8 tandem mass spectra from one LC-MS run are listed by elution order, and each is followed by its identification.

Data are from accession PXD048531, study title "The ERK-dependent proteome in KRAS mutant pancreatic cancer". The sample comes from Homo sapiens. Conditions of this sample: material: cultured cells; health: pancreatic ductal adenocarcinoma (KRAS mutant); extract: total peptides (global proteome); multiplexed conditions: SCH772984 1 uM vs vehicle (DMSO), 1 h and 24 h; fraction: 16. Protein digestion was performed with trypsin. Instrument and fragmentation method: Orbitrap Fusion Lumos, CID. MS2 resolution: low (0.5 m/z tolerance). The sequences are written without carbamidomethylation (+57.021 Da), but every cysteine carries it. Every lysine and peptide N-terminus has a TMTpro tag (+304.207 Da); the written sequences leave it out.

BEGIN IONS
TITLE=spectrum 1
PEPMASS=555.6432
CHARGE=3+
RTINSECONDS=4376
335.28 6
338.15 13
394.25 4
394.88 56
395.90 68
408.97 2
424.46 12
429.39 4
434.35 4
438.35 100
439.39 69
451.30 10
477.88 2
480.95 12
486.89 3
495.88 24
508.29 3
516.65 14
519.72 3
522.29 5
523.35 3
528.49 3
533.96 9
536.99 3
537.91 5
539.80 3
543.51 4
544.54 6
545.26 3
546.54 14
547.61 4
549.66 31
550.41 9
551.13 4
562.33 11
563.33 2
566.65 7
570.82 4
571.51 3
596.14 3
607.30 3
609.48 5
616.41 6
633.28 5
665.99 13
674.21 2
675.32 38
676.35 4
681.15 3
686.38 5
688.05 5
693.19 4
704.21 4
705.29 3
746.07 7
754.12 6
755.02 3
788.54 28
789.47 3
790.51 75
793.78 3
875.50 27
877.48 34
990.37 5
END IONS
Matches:
1. GSIIISPCVVCR (99%)
Theoretical neutral mass: 1663.9074 Da
Bonds covered: 7 of 11
Neutral mass: 1663.908 Da
Peak assignments:
ion	m/z
b6^2	438.35
y6	790.51
y6^2	395.90
b5^2	394.88
b4 or y5-18	675.32
y7	877.48
p-18^3	549.66
b5	788.54
b6	875.50
y8^2	495.88
b10^2	665.99
b3	562.33
y2	335.28
y8	990.37
y3	434.35
y5	693.19
b5 isotope	789.47
b3 isotope	563.33

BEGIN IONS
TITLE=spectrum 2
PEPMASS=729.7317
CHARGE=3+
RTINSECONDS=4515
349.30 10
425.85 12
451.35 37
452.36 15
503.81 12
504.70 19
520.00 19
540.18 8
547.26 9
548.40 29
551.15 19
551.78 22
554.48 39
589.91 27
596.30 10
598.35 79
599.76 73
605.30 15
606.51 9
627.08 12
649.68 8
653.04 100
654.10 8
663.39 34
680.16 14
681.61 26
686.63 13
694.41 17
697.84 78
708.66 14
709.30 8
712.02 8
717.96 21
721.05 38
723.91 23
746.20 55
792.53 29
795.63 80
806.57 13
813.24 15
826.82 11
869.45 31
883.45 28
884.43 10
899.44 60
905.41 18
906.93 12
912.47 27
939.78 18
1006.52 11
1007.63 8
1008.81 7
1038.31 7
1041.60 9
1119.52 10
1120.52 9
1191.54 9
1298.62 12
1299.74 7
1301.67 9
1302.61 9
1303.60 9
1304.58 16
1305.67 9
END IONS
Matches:
1. DGSLEVTGQLGEVM[+15.9949]K (99%)
Theoretical neutral mass: 2186.1750 Da
Bonds covered: 9 of 14
Neutral mass: 2186.173 Da
Peak assignments:
ion	m/z
b10^2	653.04
b13^2	795.63
y2	598.35
b12^2	746.20
y1	451.35
y5	883.45
b11^2	681.61
p-18^3	723.91
b6	905.41
y1 isotope	452.36
b5	806.57
b7^2	503.81
b7	1006.52
y3^2	349.30
b9^2	596.30
b9	1191.54
b7 isotope	1007.63

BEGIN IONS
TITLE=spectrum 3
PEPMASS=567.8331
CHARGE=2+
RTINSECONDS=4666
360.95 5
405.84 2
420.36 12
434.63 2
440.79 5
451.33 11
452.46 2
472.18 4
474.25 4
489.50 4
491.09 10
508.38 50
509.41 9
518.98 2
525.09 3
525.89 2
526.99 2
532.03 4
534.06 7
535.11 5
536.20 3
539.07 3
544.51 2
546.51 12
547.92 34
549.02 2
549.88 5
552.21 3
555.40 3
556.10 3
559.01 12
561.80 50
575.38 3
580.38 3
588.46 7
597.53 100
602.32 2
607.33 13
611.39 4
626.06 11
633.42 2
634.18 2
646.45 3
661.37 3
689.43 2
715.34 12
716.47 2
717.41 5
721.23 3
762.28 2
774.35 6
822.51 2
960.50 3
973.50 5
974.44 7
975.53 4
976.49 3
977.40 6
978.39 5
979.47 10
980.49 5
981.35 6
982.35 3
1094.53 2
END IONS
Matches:
1. DLLAGWR (90%)
Theoretical neutral mass: 1133.6518 Da
Bonds covered: 6 of 6
Neutral mass: 1133.652 Da
Peak assignments:
ion	m/z
b1	420.36
y6	715.34
p-18^2	559.01
b5	774.35
b4	717.41
y4-17	472.18
b6	960.50
b3	646.45
y6 isotope	716.47
y5	602.32

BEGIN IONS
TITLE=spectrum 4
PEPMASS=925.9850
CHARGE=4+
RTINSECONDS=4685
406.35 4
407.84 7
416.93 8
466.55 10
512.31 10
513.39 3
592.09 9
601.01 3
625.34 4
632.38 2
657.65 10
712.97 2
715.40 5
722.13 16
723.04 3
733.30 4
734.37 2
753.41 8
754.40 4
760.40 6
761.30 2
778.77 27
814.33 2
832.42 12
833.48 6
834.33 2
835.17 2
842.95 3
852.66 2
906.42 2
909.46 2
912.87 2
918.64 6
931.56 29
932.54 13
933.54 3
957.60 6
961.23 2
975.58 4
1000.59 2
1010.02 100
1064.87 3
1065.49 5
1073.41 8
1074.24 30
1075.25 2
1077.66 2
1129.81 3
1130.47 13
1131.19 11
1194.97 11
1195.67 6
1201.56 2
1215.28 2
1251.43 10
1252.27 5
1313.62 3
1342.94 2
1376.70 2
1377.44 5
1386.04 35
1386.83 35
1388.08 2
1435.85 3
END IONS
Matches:
1. TPETVVPTALELQPSTSTDRPVTSEPTSQATR (90%)
Theoretical neutral mass: 3699.9128 Da
Bonds covered: 12 of 31
Neutral mass: 3699.911 Da
Peak assignments:
ion	m/z
y26^2	1386.04
b6	931.56
b12^2	778.77
b11^2	722.13
b6 isotope	932.54
y21^2	1130.47
b5	832.42
y22^2	1194.97
b6^2	466.55
b10^2	657.65
y23^2	1251.43
b5^2	416.93
y20^2	1073.41
y7	760.40
b5 isotope	833.48
b1	406.35
b4	733.30
b10	1313.62
b8	1129.81
y18^2	961.23
y7 isotope	761.30
b4 isotope	734.37
b3	632.38

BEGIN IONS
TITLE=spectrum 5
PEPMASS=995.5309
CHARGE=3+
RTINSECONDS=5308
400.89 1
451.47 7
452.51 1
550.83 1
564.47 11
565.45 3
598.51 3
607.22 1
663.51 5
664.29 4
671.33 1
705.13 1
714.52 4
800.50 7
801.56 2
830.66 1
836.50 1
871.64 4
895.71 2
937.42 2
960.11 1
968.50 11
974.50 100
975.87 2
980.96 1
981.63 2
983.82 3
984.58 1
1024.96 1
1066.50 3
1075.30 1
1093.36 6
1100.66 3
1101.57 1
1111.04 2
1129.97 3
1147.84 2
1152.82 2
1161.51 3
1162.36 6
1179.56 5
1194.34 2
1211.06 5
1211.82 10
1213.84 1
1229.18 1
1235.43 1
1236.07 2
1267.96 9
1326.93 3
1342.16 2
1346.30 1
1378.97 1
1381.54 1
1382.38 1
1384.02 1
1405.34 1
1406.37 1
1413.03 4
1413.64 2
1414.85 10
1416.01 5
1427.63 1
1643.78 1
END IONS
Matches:
1. TEETATEM[+15.9949]LTSELQTQAHVIK (99%)
Theoretical neutral mass: 2983.5669 Da
Bonds covered: 8 of 20
Neutral mass: 2983.571 Da
Peak assignments:
ion	m/z
y2	564.47
b20^2	1267.96
y4	800.50
y1	451.47
b17^2	1093.36
y3	663.51
b19^2	1211.06
b10^2	714.52
y5	871.64
b7	1066.50
y7	1100.66
y2 isotope	565.45
y4 isotope	801.56
y7 isotope	1101.57
y1 isotope	452.51

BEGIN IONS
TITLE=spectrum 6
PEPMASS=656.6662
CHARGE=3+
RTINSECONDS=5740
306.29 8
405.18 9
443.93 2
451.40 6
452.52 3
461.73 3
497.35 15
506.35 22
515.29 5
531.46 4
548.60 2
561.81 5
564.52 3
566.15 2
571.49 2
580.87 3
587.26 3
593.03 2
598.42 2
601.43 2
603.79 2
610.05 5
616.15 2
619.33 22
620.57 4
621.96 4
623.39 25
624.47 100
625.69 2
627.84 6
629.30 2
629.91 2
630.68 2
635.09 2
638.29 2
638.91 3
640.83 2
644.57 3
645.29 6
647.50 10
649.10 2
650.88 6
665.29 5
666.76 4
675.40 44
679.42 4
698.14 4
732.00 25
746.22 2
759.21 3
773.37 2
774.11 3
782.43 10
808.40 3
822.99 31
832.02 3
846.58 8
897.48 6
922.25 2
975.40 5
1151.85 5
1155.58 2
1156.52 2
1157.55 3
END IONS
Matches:
1. AGDMENAENILTVMR (99%)
Theoretical neutral mass: 1966.9777 Da
Bonds covered: 10 of 14
Neutral mass: 1966.977 Da
Peak assignments:
ion	m/z
b10^2	675.40
b13-18^2	822.99
b11^2	732.00
y5	619.33
y4	506.35
b7^2	497.35
b12^2	782.43
y3	405.18
y7	846.58
y2	306.29
y11^2	645.29
b14^2	897.48
b8^2	561.81
b4	679.42
b5	808.40
b13^2	832.02
y10^2	580.87
b6	922.25

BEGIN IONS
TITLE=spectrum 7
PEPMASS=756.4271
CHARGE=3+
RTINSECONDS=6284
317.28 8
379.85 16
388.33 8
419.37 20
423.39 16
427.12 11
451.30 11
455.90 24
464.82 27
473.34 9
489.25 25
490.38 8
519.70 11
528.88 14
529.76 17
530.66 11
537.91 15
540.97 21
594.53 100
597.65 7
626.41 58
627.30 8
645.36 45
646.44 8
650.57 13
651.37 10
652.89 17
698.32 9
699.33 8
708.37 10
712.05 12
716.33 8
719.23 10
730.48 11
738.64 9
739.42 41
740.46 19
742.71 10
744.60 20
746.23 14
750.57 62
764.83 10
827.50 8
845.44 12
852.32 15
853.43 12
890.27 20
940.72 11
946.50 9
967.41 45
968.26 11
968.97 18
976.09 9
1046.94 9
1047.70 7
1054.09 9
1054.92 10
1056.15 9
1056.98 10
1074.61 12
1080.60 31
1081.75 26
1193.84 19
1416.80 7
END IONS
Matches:
1. NPELSTQLIDIIHTAAAR (99%)
Theoretical neutral mass: 2266.2606 Da
Bonds covered: 14 of 17
Neutral mass: 2266.259 Da
Peak assignments:
ion	m/z
b8^2	594.53
p-18^3	750.57
y6	626.41
b3	645.36
y9	967.41
y7	739.42
y10	1080.60
y10 isotope	1081.75
y5	489.25
y10^2	540.97
b13^2	890.27
b1	419.37
y11	1193.84
y8	852.32
b5	845.44
y13^2	712.05
b7	1074.61
b14^2	940.72
a4	730.48
y9 isotope	968.26
b11^2	764.83
b10^2	708.37
b6	946.50
b15^2	976.09
b17^2	1046.94
y5 isotope	490.38
b3 isotope	646.44
b5-18	827.50
y3	317.28
y4	388.33
y11^2	597.65

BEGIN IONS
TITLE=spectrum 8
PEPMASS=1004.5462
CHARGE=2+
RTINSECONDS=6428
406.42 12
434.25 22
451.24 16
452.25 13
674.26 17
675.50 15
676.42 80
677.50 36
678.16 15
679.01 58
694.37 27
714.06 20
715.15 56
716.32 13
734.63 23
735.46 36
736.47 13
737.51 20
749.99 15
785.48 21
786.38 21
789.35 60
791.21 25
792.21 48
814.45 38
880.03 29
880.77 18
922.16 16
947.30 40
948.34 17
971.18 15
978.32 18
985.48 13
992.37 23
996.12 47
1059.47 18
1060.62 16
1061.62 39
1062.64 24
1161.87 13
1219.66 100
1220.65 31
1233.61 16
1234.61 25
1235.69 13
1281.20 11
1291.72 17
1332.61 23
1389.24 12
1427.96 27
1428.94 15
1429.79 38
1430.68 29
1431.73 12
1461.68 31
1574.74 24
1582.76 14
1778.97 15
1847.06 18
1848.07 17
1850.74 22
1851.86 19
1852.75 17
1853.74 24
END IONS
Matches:
1. EIELPSGQLMGLFNR (90%)
Theoretical neutral mass: 2007.0784 Da
Bonds covered: 5 of 14
Neutral mass: 2007.078 Da
Peak assignments:
ion	m/z
y11	1219.66
b3	676.42
b4	789.35
b3 isotope	677.50
y13	1461.68
y11 isotope	1220.65
y14	1574.74
y12	1332.61
b1	434.25
y8	978.32